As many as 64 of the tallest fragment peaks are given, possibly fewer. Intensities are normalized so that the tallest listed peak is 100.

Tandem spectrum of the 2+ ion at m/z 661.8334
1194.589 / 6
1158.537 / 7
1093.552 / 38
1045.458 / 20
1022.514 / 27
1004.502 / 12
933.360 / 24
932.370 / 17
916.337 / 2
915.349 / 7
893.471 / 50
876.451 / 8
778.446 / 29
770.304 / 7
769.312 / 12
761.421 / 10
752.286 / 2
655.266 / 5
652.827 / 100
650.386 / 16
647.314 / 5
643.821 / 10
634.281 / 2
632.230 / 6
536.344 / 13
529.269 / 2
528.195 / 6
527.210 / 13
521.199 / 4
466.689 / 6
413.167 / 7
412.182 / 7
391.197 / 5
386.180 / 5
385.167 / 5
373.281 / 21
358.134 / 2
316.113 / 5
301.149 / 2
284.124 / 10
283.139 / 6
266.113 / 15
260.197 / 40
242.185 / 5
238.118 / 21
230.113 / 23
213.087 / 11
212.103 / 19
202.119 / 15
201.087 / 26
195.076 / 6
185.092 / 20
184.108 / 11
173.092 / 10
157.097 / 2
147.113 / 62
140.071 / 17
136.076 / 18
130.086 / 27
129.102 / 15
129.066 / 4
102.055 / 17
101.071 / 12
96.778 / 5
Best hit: QTAEDQNYLIK - secure
PTMs: none; Formula: C57H91N15O21; Theoretical neutral mass: 1321.6514 Da; Error: +0.6 ppm; Intensity explained: 83%; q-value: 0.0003
Annotated peaks:
y1 147.113
y2 260.197
y3 373.281
y4 536.344
y5 650.386
y6 778.446
y7 893.471
y8 1022.514
y9 1093.552
y10 1194.589
b2 230.113
b3 301.149
y1-H2O 129.102
y1-NH3 130.086
y2-H2O 242.185
y6-NH3 761.421
y7-NH3 876.451
y8-H2O 1004.502
b2-H2O 212.103
b2-NH3 213.087
b3-H2O 283.139
b3-NH3 284.124
b4-H2O 412.182
b4-NH3 413.167
b5-H2O 527.210
b5-NH3 528.195
b6-H2O 655.266
b7-H2O 769.312
b8-H2O 932.370
b8-NH3 933.360
b9-H2O 1045.458
b10-H2O 1158.537
a1 101.071
a2 202.119
precursor-H2O(2+) 652.827
internal TA 173.092
internal AE 201.087
internal AED 316.113
internal DQN 358.134
internal NYL 391.197
internal DQNY 521.199
immonium E 102.055
immonium Y 136.076

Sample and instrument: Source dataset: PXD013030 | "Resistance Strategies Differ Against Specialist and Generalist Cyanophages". Sample details: organism: Synechococcus; treatment: cyanophage infection. Proteolysis: trypsin. MS/MS on Q Exactive, fragmentation by HCD.